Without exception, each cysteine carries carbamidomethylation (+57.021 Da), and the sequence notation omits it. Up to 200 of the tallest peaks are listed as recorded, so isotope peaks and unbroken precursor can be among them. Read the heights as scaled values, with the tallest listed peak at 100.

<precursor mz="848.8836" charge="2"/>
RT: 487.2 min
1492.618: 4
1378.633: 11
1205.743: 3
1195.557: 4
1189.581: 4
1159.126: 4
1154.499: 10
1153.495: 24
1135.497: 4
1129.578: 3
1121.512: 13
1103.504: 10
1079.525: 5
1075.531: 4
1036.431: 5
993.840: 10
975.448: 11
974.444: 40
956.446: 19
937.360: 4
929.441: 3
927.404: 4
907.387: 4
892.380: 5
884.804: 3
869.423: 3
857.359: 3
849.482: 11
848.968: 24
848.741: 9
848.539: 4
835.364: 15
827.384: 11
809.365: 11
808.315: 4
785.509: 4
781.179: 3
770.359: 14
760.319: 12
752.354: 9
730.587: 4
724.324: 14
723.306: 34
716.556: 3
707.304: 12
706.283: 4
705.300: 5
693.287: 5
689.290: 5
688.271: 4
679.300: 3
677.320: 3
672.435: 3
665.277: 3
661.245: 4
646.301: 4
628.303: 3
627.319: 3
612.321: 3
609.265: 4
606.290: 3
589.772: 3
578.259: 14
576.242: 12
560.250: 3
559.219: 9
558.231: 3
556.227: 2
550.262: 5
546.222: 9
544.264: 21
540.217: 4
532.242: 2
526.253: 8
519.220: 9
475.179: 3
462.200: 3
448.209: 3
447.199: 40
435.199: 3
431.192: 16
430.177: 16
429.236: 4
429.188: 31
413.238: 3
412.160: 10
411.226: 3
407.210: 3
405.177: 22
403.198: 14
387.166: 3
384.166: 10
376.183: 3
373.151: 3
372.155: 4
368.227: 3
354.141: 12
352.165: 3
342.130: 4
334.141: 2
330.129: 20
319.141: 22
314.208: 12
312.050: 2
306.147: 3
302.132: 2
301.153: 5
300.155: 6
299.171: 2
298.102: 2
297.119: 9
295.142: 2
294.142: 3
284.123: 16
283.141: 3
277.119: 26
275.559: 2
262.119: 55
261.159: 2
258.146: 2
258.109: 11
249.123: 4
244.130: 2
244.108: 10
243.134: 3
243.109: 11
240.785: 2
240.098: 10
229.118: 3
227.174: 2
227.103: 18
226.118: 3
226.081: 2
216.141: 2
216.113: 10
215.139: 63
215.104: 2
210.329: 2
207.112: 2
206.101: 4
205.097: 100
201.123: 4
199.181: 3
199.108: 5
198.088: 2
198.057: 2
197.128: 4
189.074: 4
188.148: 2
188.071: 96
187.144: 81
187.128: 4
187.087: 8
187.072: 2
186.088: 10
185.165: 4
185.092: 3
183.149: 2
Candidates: {"TIVDDPEGFFEQGGW": "99%"}
Formula: C78H105N17O26; Calculated monoisotopic mass: 1695.7417 Da; Precursor error: +6.5 ppm; Cleavages seen: 12 of 14; Protein: FACT complex subunit SPT16 (SUPT16H, Q9Y5B9); Measured neutral mass: 1695.753 Da
Matched peaks:
205.097  y1
187.144  a2
215.139  b2
262.119  y2
447.199  y4
974.444  b9
723.306  y6
429.188  y4-18
277.119  FE internal
1153.495  y10
319.141  y3
405.177  FEQ internal
544.264  b5
330.129  VDD internal
956.446  b9-18
227.103  PE internal
431.192  PEGF internal
430.177  y4-17
284.123  PEG internal
770.359  b7
578.259  PEGFF internal
1121.512  b10
314.208  b3
576.242  y5
707.304  PEGFFE internal
975.448  b9 isotope
809.365  b8-18
243.109  QGG internal
258.109  EQ internal
827.384  b8
1378.633  b12
1154.499  y10 isotope
244.108  y2-18
186.088  QG internal
1103.504  b10-18
240.098  EQ-18 internal
559.219  y5-17
752.354  b7-18
187.087  y1-18
526.253  b5-18
705.300  y6-18
199.108  PE-28 internal
249.123  FE-28 internal
197.128  b2-18
372.155  EQGG internal
429.236  b4
206.101  y1 isotope
706.283  y6-17
1135.497  y10-18
927.404  y8
342.130  DPE internal
462.200  FEQG internal
352.165  GFF internal
558.231  y5-18
387.166  FEQ-18 internal
411.226  b4-18
334.141  EGF internal
187.072  EG internal
295.142  FF internal
215.104  VD internal
188.148  a2 isotope
216.141  b2 isotope

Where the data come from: Biological source: Homo sapiens. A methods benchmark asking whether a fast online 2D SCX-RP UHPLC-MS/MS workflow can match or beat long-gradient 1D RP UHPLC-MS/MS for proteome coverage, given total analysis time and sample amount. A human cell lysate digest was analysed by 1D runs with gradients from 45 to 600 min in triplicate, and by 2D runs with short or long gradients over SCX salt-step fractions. The sample: material: cell lysate tryptic digest; method: 1D RP UHPLC-MS/MS, 600 min gradient. The spectra were recorded with HCD fragmentation.